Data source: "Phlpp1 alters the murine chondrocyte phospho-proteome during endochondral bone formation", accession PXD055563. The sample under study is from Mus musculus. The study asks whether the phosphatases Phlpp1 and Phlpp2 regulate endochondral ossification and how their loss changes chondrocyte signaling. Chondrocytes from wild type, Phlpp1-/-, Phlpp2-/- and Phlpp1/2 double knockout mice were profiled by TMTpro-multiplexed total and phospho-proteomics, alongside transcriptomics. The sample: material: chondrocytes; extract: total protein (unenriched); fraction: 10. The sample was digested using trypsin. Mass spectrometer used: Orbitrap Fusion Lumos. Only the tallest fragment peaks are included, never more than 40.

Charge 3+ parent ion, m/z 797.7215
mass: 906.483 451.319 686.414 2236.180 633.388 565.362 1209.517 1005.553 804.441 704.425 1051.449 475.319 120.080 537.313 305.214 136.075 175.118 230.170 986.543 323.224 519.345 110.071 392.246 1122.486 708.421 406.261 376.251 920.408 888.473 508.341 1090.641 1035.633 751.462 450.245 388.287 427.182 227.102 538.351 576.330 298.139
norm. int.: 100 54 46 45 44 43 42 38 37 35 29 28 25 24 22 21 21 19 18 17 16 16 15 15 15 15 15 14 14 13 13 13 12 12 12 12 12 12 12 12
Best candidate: [TMTpro]-TLNASDVLSAMEEM[Oxidation]EFQR (0.45); else [TMTpro]-TLNASDVLSAM[Oxidation]EEMEFQR (0.40)
Peak annotations (top candidate): y1 at 175.118, y3 at 450.245, b1 at 406.261, b2 at 519.345, b3 at 633.388, b4 at 704.425, b6 at 906.483, b7 at 1005.553, y7-CH4SO at 920.408, y8-CH4SO at 1051.449, y9-CH4SO at 1122.486, y10-CH4SO at 1209.517, b4-H2O at 686.414, b6-H2O at 888.473, immonium F at 120.080, whole tag at 305.214